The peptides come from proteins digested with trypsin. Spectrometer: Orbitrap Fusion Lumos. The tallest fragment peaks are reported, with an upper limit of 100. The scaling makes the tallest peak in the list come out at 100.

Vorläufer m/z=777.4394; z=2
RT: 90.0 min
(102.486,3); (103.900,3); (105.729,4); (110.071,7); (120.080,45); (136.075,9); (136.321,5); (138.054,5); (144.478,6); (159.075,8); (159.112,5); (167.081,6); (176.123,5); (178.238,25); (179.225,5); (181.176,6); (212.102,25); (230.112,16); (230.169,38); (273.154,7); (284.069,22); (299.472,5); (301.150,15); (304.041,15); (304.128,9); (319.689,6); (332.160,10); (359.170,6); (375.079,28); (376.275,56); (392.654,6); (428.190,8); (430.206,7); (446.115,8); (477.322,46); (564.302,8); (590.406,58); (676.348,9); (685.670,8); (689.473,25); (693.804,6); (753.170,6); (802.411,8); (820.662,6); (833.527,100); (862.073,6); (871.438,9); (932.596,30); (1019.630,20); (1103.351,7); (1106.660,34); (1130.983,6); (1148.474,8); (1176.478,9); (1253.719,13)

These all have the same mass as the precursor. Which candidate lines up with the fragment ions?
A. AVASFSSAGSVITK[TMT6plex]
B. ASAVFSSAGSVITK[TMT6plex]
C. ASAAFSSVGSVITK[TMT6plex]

It's C: ASAAFSSVGSVITK[TMT6plex]. Matching b and y ions: 5 for A, 7 for B and 12 for C.

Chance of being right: 0.99
Fragment ions: 376.275 is y1 +K[TMT6plex], 477.322 is y2 +T, 590.406 is y3 +I, 689.473 is y4 +V, 833.527 is y6 +GS, 932.596 is y7 +V, 1019.630 is y8 +S, 1106.660 is y9 +S, 1253.719 is y10 +F, 159.075 is b2 +AS, 230.112 is b3 +A, 301.150 is b4 +A, 212.102 is b3-H2O, 430.206 is b5-H2O, 273.154 is a4, 120.080 is Imm-F, 230.169 is whole tag